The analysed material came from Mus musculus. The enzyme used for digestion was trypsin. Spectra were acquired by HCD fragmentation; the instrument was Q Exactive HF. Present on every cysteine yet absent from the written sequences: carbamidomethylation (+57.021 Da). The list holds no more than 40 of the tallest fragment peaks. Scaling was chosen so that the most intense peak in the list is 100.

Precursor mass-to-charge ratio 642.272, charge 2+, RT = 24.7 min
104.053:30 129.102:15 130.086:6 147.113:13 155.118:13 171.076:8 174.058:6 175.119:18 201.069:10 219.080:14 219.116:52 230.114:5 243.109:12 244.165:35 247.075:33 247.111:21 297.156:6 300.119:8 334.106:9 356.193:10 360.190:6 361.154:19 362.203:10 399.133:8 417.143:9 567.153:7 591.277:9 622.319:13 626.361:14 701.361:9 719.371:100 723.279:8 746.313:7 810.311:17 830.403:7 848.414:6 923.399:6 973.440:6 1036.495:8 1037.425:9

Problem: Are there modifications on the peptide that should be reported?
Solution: Yes - oxidation on M1 and oxidation on M8.

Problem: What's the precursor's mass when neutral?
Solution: 1282.529 Da, which is the difference m/z − 1.00728 multiplied by 2.

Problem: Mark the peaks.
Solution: 147.113 [y1 +K], 244.165 [y2 +P], 723.279 [y6], 810.311 [y7 +S], 923.399 [y8 +L], 247.111 [b2 +M(+15.99)V], 361.154 [b3 +N], 129.102 [y1-H2O], 130.086 [y1-NH3], 746.313 [y7-CH4SO], 973.440 [y9-CH4SO], 297.156 [b3-CH4SO], 219.116 [a2], 104.053 [imm(M)]

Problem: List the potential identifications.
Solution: M(+15.99)VNLSGCM(+15.99)DPK
Match confidence: 0.90
Probably co-isolated: MDSTEPPYSQK/2 at m/z 641.78, with 247.075 [b2], 334.106 [b3], 362.203 [y3], 622.319 [y5], 719.371 [y6], 848.414 [y7], 1036.495 [y9]